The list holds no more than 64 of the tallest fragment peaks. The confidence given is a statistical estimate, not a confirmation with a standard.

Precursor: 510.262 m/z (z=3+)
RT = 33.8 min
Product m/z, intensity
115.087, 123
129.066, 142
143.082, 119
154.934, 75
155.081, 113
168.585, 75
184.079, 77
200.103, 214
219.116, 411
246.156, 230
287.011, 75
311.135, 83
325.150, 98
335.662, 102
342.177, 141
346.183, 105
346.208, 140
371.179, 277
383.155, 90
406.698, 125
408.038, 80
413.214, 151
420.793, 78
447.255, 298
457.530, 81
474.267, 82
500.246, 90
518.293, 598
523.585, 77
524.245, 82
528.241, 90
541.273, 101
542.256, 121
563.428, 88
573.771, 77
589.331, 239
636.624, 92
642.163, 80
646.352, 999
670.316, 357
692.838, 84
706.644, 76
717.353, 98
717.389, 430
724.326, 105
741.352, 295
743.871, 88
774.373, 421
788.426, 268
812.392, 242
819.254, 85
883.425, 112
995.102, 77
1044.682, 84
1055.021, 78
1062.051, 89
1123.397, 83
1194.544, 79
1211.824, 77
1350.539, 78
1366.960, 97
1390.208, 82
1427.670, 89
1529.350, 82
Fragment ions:
a2: 115.087
AG internal: 129.066
b2: 143.082
AQ internal: 200.103
b4-NH3: 325.150
b4: 342.177
y3: 346.208
b5: 413.214
y4: 447.255
y5: 518.293
b6-NH3: 524.245
b6: 541.273
y6: 589.331
y7: 646.352
b7: 670.316
y8: 717.389
b8-NH3: 724.326
b8: 741.352
y9: 788.426
b9: 812.392
b10: 883.425
Possible sequences:
#1 AAAQAQEAAAGAATQAK | secure
Formula: C62H105N21O24; Monoisotopic mass: 1527.7641 Da; Source protein: ADP-ribosylglycohydrolase (CHLRE_11g477950v5, A0A2K3D8I0); Protein positions: 644-660

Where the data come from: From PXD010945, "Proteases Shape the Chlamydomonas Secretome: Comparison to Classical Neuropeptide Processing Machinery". The sample originates from Chlamydomonas reinhardtii. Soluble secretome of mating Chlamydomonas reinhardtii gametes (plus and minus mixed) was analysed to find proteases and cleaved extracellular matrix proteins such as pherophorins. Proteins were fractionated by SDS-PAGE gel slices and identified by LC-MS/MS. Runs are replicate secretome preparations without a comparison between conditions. Sample conditions: material: soluble secretome of mating gametes; extract: SDS-PAGE gel slice, tryptic digest. The digesting enzyme was trypsin. MS/MS acquired on Orbitrap Fusion.